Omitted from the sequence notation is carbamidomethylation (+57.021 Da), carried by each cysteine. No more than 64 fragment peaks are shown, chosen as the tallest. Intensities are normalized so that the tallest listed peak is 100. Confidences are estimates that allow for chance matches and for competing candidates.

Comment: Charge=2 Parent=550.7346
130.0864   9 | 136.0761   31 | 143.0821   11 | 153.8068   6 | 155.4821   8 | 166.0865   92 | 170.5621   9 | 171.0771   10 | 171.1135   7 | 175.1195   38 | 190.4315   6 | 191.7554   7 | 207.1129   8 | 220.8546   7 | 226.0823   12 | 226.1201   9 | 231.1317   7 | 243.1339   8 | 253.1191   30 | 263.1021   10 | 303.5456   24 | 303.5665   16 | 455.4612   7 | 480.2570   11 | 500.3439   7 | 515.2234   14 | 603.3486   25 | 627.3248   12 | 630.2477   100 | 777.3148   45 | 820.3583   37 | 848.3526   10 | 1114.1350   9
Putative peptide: RENDDFASF (confidence 0.99)
Elemental formula: C47H65N13O18
Calculated monoisotopic mass: 1099.4571 Da
Intensity explained: 53%
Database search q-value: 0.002
Protein: Histidine-rich glycoprotein (hrg, A0A915VF08)
Residues whose order the peaks leave open: R1-D4
Ion assignments: y1 at 166.0865 | y2 at 253.1191 | b4 at 515.2234 | b5 at 630.2477 | b6 at 777.3148 | b7 at 848.3526 | a7 at 820.3583 | internal-DF at 263.1021

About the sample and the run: The sample was prepared from Equus caballus. Sample details: material: dentin. Proteins were proteolysed with trypsin. Spectra were acquired on Q Exactive HF.